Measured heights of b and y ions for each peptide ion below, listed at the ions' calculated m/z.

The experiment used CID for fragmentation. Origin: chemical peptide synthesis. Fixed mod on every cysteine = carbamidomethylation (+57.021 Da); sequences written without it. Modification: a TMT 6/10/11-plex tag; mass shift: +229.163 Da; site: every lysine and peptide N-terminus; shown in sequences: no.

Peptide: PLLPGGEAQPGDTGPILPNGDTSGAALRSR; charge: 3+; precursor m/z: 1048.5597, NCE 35
409.236,1% y_8++
440.307,11% b_2
459.759,18% y_9++
553.391,21% b_3
651.331,5% y_13++
707.465,3% b_5
812.942,3% y_16++
841.453,4% y_17++
891.977,100% y_18++
893.529,7% b_7
918.512,11% y_9
949.490,2% y_19++
964.567,3% b_8
1026.527,14% y_21++
1033.538,2% y_10
1092.625,17% b_9
1126.075,9% y_23++
1204.603,1% y_12
1219.107,2% y_25++
1246.699,1% b_11
1247.618,4% y_26++
1296.144,82% y_27++
1301.656,4% y_13
1352.686,8% y_28++
1361.726,35% b_12
1409.228,4% y_29++
1441.764,2% b_28++
1462.774,2% b_13
1485.280,6% b_29++
1519.795,2% b_14
1729.932,2% b_16
1782.946,7% y_18
1843.016,3% b_17

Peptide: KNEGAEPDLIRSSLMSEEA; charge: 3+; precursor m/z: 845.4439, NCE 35
415.760,39% b_3++
444.271,22% b_4++
479.790,28% b_5++
544.311,89% b_6++
561.777,11% y_10++
566.213,6% y_5
587.428,17% b_1
592.837,11% b_7++
650.351,83% b_8++
675.832,6% y_12++
679.297,11% y_6
701.471,67% b_2
706.893,17% b_9++
724.359,33% y_13++
763.435,50% b_10++
766.329,11% y_7
788.880,11% y_14++
824.398,22% y_15++
830.514,11% b_3
885.002,6% b_12++
887.535,11% b_4
928.518,11% b_13++
958.572,11% b_5
985.060,11% b_14++
1009.462,17% y_9
1050.580,61% b_15++
1087.615,28% b_6
1094.096,28% b_16++
1122.546,6% y_10
1158.617,100% b_17++
1235.630,33% y_11
1299.694,6% b_8
1447.710,28% y_13

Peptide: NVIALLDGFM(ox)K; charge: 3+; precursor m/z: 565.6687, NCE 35
262.159,16% y_2++
335.693,24% y_3++
364.204,23% y_4++
376.276,65% y_1
421.718,21% y_5++
443.282,6% b_2
478.260,17% y_6++
523.311,100% y_2
534.802,9% y_7++
626.862,6% y_9++
627.403,40% b_4
670.380,14% y_3
676.396,4% y_10++
727.401,24% y_4
740.487,75% b_5
842.428,24% y_5
853.571,31% b_6
955.512,2% y_6
968.598,18% b_7
1025.619,18% b_8
1172.688,1% b_9

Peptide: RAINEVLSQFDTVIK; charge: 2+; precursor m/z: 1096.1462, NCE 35
376.276,26% y_1
386.271,3% b_1
457.308,1% b_2
489.360,20% y_2
513.319,1% b_7++
570.393,3% b_3
588.428,7% y_3
620.864,2% b_9++
684.435,5% b_4
689.476,78% y_4
694.398,2% b_10++
751.912,14% b_11++
754.432,1% y_11++
802.436,11% b_12++
804.503,8% y_5
811.454,2% y_12++
813.478,15% b_5
851.970,9% b_13++
867.996,2% y_13++
903.514,1% y_14++
908.512,8% b_14++
912.546,8% b_6
951.571,9% y_6
1025.630,15% b_7
1079.630,12% y_7
1112.662,3% b_8
1166.662,13% y_8
1240.721,7% b_9
1279.746,9% y_9
1378.814,12% y_10
1387.790,5% b_10
1502.816,100% b_11
1507.857,3% y_11
1603.864,4% b_12
1621.900,3% y_12
1702.932,13% b_13
1734.984,1% y_13
1806.021,5% y_14
1816.017,23% b_14

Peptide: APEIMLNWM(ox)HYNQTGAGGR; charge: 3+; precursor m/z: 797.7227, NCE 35
289.162,6% y_3
301.207,21% b_1
360.199,4% y_4
398.260,3% b_2
417.220,18% y_5
462.220,1% y_9++
518.268,22% y_6
527.303,18% b_3
530.750,31% y_10++
604.267,12% y_11++
640.387,39% b_4
646.327,21% y_7
697.307,30% y_12++
734.868,28% b_10++
754.328,27% y_13++
760.370,81% y_8
771.427,100% b_5
810.870,7% y_14++
816.399,19% b_11++
873.421,18% b_12++
876.391,3% y_15++
884.511,33% b_6
923.433,88% y_9
932.933,6% y_16++
937.450,22% b_13++
987.974,3% b_14++
997.454,7% y_17++
998.554,70% b_7
1016.485,12% b_15++
1045.980,21% y_18++
1052.003,7% b_16++
1060.492,73% y_10
1080.514,7% b_17++
1109.025,10% b_18++
1184.634,18% b_8
1207.527,12% y_11
1331.669,18% b_9
1393.607,3% y_12
1507.650,3% y_13

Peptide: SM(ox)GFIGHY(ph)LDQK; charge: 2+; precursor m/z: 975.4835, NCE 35
317.202,6% b_1
376.276,74% y_1
464.238,13% b_2
504.334,100% y_2
521.259,4% b_3
556.771,4% y_6++
585.281,17% y_7++
609.764,2% b_8++
619.361,24% y_3
641.823,5% y_8++
666.306,3% b_9++
668.328,29% b_4
715.358,11% y_9++
723.820,11% b_10++
732.445,21% y_4
743.868,17% y_10++
781.412,37% b_5
787.849,29% b_11++
817.386,25% y_11++
838.433,21% b_6
1112.534,29% y_6
1169.555,50% y_7
1218.522,17% b_8
1282.639,27% y_8
1331.606,17% b_9
1429.708,12% y_9
1446.633,77% b_10
1486.729,13% y_10
1574.691,31% b_11
1633.765,5% y_11

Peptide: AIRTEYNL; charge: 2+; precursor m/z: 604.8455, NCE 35
246.145,2% y_2
301.207,4% b_1
336.224,2% b_4++
400.745,23% b_5++
409.208,2% y_3
414.291,4% b_2
482.277,7% b_6++
539.298,100% b_7++
570.393,3% b_3
795.400,3% y_6
800.483,3% b_5
908.484,5% y_7
963.546,3% b_6
1077.589,1% b_7

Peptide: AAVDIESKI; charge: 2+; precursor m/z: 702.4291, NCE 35
301.207,14% b_1
372.244,20% b_2
467.276,1% y_6++
471.313,17% b_3
489.360,8% y_2
516.811,5% y_7++
552.329,3% y_8++
576.392,26% y_3
586.340,78% b_4
636.882,100% b_8++
705.434,1% y_4
818.518,57% y_5
828.466,22% b_6
915.498,6% b_7
933.545,22% y_6
1032.614,18% y_7
1103.651,20% y_8

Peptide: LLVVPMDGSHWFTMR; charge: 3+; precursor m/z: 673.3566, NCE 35
306.159,2% y_2
343.254,7% b_1
407.207,10% y_3
439.211,21% y_6++
456.338,12% b_2
482.727,9% y_7++
511.237,45% y_8++
554.276,31% y_4
555.407,39% b_3
568.751,12% y_9++
634.271,12% y_10++
639.858,32% b_10++
654.475,100% b_4
682.797,22% y_11++
732.332,14% y_12++
740.355,34% y_5
751.528,3% b_5
781.866,4% y_13++
806.431,10% b_12++
838.408,8% y_14++
856.955,4% b_13++
877.414,10% y_6
882.568,5% b_6
922.475,9% b_14++
964.446,5% y_7
997.595,25% b_7
1021.467,9% y_8
1054.617,3% b_8
1136.494,7% y_9
1141.649,9% b_9
1267.535,3% y_10
1364.587,6% y_11

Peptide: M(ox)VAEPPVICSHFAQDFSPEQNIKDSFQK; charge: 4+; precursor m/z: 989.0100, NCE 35
376.276,7% y_1
476.274,4% b_2
547.311,4% b_3
676.354,30% b_4
733.870,22% b_11++
738.435,22% y_4
783.456,7% y_9++
807.404,22% b_12++
829.769,4% y_17+++
842.923,30% b_13++
853.462,7% y_5
875.455,15% y_18+++
896.504,56% y_11++
904.466,4% y_19+++
906.952,30% b_14++
940.020,30% y_12++
957.809,37% y_20+++
964.466,41% b_15++
969.528,59% b_7
1013.554,44% y_13++
1038.000,15% b_16++
1071.068,33% y_14++
1072.535,26% b_24+++
1081.516,11% b_17++
1082.612,15% b_8
1093.229,44% y_24+++
1135.097,30% y_15++
1136.243,22% y_25+++
1150.568,7% b_26+++
1170.615,100% y_16++
1193.255,15% b_27+++
1194.564,4% b_19++
1210.720,7% y_6
1242.642,7% b_9
1244.150,26% y_17++
1312.679,15% y_18++
1329.674,7% b_10
1356.195,7% y_19++
1437.847,7% y_8

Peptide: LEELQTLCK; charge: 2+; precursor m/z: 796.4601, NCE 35
343.254,45% b_1
376.276,82% y_1
472.297,51% b_2
536.306,65% y_2
601.339,100% b_3
625.337,4% y_8++
649.390,43% y_3
714.424,61% b_4
750.438,94% y_4
842.482,64% b_5
878.497,47% y_5
943.530,41% b_6
991.581,72% y_6
1056.614,33% b_7
1120.623,57% y_7
1216.645,32% b_8
1249.666,66% y_8

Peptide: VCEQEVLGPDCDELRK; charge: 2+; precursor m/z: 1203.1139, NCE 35
376.276,9% y_1
489.269,4% b_2
532.377,4% y_2
618.312,9% b_3
645.461,17% y_3
659.835,2% y_9++
746.370,10% b_4
774.503,53% y_4
830.432,2% y_12++
875.413,48% b_5
889.530,6% y_5
894.462,6% y_13++
958.983,9% y_14++
974.481,55% b_6
1015.480,16% b_15++
1038.998,20% y_15++
1049.561,100% y_6
1087.566,64% b_7
1144.587,33% b_8
1164.588,9% y_7
1241.640,2% b_9
1261.641,22% y_8
1318.662,73% y_9
1356.667,74% b_10
1431.746,37% y_10
1516.697,3% b_11
1530.815,24% y_11
1631.724,48% b_12
1659.857,5% y_12
1760.767,9% b_13
1787.916,7% y_13
1873.851,3% b_14
1916.958,3% y_14